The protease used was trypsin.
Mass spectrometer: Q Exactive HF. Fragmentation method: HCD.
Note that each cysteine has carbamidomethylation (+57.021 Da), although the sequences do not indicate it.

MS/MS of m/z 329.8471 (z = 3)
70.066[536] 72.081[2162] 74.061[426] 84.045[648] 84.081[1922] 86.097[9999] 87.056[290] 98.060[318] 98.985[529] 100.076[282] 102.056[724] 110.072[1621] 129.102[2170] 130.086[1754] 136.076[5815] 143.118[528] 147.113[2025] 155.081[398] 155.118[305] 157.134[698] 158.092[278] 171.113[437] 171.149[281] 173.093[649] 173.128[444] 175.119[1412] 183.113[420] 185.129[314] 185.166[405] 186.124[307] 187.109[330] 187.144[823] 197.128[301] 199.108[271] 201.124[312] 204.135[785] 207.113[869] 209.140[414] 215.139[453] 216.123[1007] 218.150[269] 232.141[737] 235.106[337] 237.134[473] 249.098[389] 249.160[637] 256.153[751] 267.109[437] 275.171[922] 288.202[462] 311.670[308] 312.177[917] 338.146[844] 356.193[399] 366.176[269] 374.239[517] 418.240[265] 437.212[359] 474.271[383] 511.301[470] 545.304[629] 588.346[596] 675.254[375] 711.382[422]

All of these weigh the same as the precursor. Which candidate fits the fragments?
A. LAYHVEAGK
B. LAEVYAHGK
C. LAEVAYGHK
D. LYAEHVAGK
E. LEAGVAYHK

LYAEHVAGK, choice D.

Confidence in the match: confident
Assignments: 72.081 Imm-V, 74.061 y1++, 84.045 Imm-E-H2O, 84.081 Imm-K-NH3, 86.097 Imm-L/I, 102.056 Imm-E, 110.072 Imm-H, 129.102 y1-H2O+, 130.086 y1-NH3+, 136.076 Imm-Y, 143.118 VA-CO internal, 147.113 y1+, 171.113 VA internal, 186.124 y2-H2O+, 187.109 y2-NH3+, 204.135 y2+, 207.113 YA-CO internal, 209.140 HV-CO internal, 235.106 YA internal, 237.134 HV internal, 249.098 EH-H2O internal, 249.160 a2+, 256.153 y5++, 267.109 EH internal, 275.171 y3+, 311.670 y6-H2O++, 338.146 AEH internal, 356.193 y7++, 366.176 EHV internal, 374.239 y4+, 437.212 AEHV internal, 511.301 y5+, 711.382 y7+